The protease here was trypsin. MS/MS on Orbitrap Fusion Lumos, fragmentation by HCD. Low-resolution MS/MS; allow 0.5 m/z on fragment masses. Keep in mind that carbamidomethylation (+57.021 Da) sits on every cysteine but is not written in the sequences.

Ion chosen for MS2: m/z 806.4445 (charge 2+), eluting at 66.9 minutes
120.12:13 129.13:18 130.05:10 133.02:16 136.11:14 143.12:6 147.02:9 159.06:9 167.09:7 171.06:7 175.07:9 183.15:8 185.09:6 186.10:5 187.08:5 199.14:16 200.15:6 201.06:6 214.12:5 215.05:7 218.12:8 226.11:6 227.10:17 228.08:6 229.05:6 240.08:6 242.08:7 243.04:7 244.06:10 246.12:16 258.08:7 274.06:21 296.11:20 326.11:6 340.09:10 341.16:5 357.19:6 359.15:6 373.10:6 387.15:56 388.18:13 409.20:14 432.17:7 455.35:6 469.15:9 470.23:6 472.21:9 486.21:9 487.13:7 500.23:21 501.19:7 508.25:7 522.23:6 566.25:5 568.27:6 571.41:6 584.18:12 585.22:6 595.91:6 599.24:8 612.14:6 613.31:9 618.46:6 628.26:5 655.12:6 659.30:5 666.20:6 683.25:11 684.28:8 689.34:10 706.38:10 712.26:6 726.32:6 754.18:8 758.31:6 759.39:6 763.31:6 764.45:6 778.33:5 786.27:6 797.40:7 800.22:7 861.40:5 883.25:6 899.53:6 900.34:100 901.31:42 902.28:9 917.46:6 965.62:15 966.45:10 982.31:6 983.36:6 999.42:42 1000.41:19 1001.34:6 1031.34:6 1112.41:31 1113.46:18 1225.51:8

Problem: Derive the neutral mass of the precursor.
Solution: Take the m/z, subtract 1.00728, multiply what remains by 2, and you get 1610.874 Da.

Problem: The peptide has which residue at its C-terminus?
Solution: Lysine, written K.

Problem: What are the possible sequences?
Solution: LLCIIVPNQEDVAK
Posterior probability: 0.99
Other contenders: nothing close

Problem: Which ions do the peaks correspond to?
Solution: 129.13 y1-H2O, 147.02 y1, 199.14 a2, 218.12 y2, 227.10 b2, 359.15 a3, 387.15 b3, 388.18 b3 iso1, 432.17 y4, 472.21 a4, 500.23 b4, 501.19 b4 iso1, 613.31 b5, 689.34 y6, 786.27 y7-NH3, 797.40 prec-H2O++, 900.34 y8, 901.31 y8 iso1, 999.42 y9, 1000.41 y9 iso1, 1112.41 y10, 1113.46 y10 iso1, 1225.51 y11

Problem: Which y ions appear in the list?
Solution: y1, y2, y4, y6, y8, y9, y10 and y11.